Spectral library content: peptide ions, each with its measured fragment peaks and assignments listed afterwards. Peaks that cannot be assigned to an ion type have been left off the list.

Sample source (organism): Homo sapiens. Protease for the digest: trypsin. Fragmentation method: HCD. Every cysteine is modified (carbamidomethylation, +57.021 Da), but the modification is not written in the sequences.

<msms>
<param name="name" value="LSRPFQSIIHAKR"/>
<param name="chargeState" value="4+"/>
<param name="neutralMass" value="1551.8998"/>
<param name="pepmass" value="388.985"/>
<m_z>480.615 511.313 624.395 374.253 256.160 175.120 312.702 816.439 110.072 412.764 451.605 173.129 601.351 468.278 598.854 201.124 303.215 120.082 460.269 357.226 488.266 244.143 799.411 737.487 824.513</m_z>
<i>100.0 59.8 36.8 34.2 31.7 27.1 21.0 20.2 17.8 13.9 12.4 12.3 7.7 7.5 7.1 6.8 6.7 6.7 6.5 6.4 6.4 5.9 5.0 3.3 3.3</i>
<ann>"y12 3+" "y4" "y5" "y3" "y4 2+" "y1" "y5 2+" "b7" "imm H" "y7 2+" "y11 3+" "a2" "b5" "y8-NH3 2+" "y10 2+" "b2" "y2" "imm F" "b12 3+" "b3" "int(SRPF)" "int(SR)" "b7-NH3" "y6" "y7"</ann>
</msms>
Reliability: 0.99

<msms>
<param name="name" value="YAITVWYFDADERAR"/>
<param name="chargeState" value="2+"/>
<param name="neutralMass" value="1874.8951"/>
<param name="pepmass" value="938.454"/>
<m_z>531.300 717.365 235.107 185.129 1311.582 431.229 175.119 1328.608 136.076 1125.490 764.865 664.807 530.299 449.241 157.134 929.448 215.139 207.113 348.193 1142.524 548.310 962.435 1310.589 699.350 402.257 120.081 159.092 1410.637 815.367 514.277 734.391 1511.684 246.158 856.932 832.397 571.765 1427.673</m_z>
<i>100.0 97.9 66.3 61.3 52.8 47.7 46.2 35.3 34.0 31.8 29.0 28.4 26.9 26.5 26.1 25.3 23.3 23.1 22.6 22.3 21.8 21.8 21.1 19.8 18.5 18.5 17.7 15.2 14.6 9.7 9.6 9.4 8.9 8.4 7.9 7.8 7.7</i>
<ann>"y4" "y6" "b2" "int(AI)" "y10-NH3" "b4-H2O" "y1" "y10" "imm Y" "y9-NH3" "y12 2+" "y10 2+" "b5-H2O" "b4" "int(AI-CO)" "prec-H2O 2+" "int(IT)" "a2" "b3" "y9" "b5" "y8-NH3" "y10-H2O" "y6-H2O" "y3" "imm F" "imm W" "y11-NH3" "y7-NH3" "y4-NH3" "b6" "y12-NH3" "y2" "y14 2+" "y7" "y9 2+" "y11"</ann>
</msms>
Reliability: 0.99

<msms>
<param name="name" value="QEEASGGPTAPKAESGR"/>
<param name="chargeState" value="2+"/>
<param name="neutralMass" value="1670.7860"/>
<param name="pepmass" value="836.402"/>
<m_z>827.891 827.395 744.400 1127.579 1013.539 1214.610 319.173 1070.563 258.108 1285.654 643.328 519.249 387.150 707.849 1414.690 241.081 815.437 607.811 370.124 440.177 230.114 535.781 441.164 448.215 910.396 369.141 772.375 564.298 175.119 240.097 458.189 928.402 642.241 101.071 507.272 659.262 212.103 102.055 527.208 911.376 647.348 232.141 727.377 641.248</m_z>
<i>100.0 50.8 41.4 19.1 18.8 16.8 11.2 11.1 10.1 9.8 9.2 8.1 8.0 7.9 7.2 7.1 6.9 6.8 5.9 5.8 5.1 4.9 4.6 4.6 4.2 4.0 3.9 3.9 3.6 3.5 3.5 3.5 3.2 3.2 3.1 3.1 2.8 2.7 1.6 1.5 1.5 1.5 1.5 1.3</i>
<ann>"prec-NH3 2+" "prec-H2O 2+" "y7" "y12" "y10" "y13" "y3" "y11" "b2" "y14" "y14 2+" "y5" "b3" "y15 2+" "y15" "b2-NH3" "y8" "y13 2+" "b3-NH3" "b4-H2O" "a2" "y11 2+" "b4-NH3" "y4" "b10-H2O" "b3-H2O" "y16 2+" "y12 2+" "y1" "b2-H2O" "b4" "b10" "b7-NH3" "a1" "y10 2+" "b7" "int(GGP)" "imm E" "b5-H2O" "b10-NH3" "y6" "y2" "y7-NH3" "b7-H2O"</ann>
</msms>
Reliability: 0.99